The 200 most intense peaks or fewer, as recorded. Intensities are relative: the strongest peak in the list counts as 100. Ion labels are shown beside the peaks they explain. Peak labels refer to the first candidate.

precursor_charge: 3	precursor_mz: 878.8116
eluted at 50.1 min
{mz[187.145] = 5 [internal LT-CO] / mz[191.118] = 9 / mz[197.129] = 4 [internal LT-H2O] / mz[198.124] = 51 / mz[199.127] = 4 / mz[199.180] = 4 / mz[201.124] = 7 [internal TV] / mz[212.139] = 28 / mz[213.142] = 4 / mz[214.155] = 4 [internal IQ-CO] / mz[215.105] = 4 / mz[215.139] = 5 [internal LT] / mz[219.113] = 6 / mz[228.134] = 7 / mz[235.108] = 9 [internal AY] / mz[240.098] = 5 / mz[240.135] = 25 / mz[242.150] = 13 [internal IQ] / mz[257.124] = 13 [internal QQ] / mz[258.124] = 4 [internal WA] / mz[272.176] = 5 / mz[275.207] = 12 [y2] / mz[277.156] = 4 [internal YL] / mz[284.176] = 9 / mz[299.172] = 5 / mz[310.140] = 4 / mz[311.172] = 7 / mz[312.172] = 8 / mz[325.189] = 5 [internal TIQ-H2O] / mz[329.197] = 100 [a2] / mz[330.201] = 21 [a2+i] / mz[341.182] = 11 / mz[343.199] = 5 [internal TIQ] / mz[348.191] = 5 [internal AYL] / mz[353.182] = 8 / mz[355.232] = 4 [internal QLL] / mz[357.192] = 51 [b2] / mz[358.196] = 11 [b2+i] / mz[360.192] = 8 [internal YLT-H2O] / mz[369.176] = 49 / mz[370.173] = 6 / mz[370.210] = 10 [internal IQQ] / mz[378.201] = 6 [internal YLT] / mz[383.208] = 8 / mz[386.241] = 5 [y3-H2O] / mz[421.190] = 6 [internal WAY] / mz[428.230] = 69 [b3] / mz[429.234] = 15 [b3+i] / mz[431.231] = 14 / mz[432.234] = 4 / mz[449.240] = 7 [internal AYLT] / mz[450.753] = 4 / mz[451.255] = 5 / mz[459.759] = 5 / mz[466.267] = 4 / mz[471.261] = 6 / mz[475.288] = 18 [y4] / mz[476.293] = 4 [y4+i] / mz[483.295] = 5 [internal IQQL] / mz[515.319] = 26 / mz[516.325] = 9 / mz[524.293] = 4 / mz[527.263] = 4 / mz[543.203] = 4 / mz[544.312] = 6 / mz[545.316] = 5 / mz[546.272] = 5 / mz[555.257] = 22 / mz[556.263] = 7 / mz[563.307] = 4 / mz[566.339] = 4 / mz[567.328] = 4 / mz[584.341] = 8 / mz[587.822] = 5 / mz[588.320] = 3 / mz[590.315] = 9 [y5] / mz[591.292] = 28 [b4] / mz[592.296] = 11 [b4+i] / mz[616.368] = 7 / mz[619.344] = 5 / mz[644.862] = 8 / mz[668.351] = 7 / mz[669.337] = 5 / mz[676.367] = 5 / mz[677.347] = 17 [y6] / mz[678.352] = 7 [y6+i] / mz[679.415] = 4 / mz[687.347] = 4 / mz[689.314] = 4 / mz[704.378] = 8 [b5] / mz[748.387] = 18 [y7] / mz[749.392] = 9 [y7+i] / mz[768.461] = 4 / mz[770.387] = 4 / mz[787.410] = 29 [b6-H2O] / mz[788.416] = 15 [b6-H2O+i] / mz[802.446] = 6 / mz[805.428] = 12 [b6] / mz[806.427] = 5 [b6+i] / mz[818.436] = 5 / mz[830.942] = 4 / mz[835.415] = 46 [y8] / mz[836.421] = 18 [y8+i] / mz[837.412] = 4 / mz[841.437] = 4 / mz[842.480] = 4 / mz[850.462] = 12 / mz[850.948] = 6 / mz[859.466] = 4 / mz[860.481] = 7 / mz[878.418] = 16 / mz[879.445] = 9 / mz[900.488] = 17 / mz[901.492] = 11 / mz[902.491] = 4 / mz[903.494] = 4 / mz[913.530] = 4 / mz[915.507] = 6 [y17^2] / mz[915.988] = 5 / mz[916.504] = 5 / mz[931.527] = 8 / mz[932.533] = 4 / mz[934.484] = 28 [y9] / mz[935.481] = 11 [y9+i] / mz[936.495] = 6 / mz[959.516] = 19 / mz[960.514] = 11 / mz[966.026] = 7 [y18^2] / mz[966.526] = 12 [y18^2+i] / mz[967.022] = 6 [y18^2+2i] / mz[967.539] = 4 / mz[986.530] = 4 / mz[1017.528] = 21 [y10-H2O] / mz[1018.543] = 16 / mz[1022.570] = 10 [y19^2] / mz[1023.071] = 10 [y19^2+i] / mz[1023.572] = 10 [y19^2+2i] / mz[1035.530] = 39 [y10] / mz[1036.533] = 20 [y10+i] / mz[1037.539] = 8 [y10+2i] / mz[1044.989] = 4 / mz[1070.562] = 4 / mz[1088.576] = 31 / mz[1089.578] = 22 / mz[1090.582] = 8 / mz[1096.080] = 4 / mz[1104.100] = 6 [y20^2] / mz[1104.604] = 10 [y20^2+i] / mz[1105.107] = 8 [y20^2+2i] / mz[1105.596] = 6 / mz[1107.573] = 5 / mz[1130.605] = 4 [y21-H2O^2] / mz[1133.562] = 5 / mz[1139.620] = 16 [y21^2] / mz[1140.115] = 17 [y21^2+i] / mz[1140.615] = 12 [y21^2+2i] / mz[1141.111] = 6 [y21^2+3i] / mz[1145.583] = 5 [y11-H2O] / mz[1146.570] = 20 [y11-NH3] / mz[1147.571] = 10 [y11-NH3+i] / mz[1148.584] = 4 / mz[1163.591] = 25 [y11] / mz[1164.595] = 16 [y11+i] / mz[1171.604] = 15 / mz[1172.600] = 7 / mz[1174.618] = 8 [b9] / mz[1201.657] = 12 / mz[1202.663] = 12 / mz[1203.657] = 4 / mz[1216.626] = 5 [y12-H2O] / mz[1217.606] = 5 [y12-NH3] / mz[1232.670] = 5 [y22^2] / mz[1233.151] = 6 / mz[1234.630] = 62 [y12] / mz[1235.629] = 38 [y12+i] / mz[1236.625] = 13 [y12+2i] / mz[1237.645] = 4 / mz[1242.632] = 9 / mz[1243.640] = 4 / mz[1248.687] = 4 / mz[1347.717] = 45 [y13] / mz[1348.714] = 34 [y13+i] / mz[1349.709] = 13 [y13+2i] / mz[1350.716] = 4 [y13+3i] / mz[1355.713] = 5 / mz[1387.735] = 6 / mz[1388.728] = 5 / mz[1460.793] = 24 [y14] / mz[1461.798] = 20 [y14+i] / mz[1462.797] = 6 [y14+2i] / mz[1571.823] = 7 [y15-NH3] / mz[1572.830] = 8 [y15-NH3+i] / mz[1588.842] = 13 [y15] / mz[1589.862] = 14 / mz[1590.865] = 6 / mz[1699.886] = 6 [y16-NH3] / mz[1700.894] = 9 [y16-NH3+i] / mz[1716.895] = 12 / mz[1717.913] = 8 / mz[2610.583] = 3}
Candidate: [Carbamidomethyl]-LWAYLTIQQLLAQTVSASDAEKK, probability 75%; alternatively none of these, probability 25%
Measured neutral mass: 2633.413 Da

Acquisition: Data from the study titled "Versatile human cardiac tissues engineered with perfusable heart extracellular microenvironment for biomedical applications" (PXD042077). Sample source (organism): Sus scrofa domesticus. Experimental condition: material: decellularized heart extracellular matrix hydrogel. The protease here was trypsin. Instrument and fragmentation method: Q Exactive HF, HCD.